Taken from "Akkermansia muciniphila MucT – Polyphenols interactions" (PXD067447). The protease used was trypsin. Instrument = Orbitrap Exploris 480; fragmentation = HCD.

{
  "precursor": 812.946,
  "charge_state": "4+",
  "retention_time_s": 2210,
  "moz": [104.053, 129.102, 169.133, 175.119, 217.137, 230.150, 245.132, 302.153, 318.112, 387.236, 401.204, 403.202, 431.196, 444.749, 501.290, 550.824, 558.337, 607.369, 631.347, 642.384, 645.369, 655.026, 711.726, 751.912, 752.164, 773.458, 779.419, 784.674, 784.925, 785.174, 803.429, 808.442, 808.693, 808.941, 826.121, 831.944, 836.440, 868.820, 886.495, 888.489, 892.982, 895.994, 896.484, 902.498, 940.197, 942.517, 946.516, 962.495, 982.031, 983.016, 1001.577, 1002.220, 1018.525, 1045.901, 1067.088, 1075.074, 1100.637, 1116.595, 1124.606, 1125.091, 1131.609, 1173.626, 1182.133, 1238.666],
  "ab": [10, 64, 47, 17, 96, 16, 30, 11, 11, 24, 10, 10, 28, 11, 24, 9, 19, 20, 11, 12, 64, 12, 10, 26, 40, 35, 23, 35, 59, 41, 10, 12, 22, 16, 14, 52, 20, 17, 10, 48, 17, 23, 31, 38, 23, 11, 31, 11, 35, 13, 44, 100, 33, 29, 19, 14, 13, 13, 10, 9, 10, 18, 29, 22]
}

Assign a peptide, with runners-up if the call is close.
IMGEITKITEGIATKGNYDLVLDKSAQALR - 99%

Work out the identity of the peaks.
104.053 -> Imm-M; 175.119 -> y1; 217.137 -> a2; 230.150 -> internal-TK; 245.132 -> b2; 302.153 -> b3; 318.112 -> internal-MGE; 387.236 -> y7++; 401.204 -> internal-GEIT; 403.202 -> a4; 431.196 -> b4; 444.749 -> y8++; 501.290 -> y9++; 550.824 -> y10++; 558.337 -> y5; 607.369 -> y11++; 631.347 -> y17+++; 645.369 -> y6; 655.026 -> y18+++; 711.726 -> y20+++; 751.912 -> y28++++; 752.164 -> y28++++ isotope; 773.458 -> y7; 784.674 -> y29++++; 784.925 -> y29++++ isotope; 785.174 -> y29++++ 2nd isotope; 803.429 -> y14++; 808.442 -> prec-H2O++++; 808.693 -> prec-NH3++++; 808.941 -> prec-NH3++++ isotope; 831.944 -> y15++; 888.489 -> y8; 895.994 -> y16++; 902.498 -> y25+++; 940.197 -> y26+++; 946.516 -> y17++; 982.031 -> y18++; 1001.577 -> y9; 1002.220 -> y28+++; 1018.525 -> b19++; 1045.901 -> y29+++; 1067.088 -> y20++; 1075.074 -> b20++; 1100.637 -> y10; 1116.595 -> b10; 1124.606 -> b21++; 1131.609 -> y21++; 1173.626 -> b11; 1182.133 -> y22++; 1238.666 -> b23++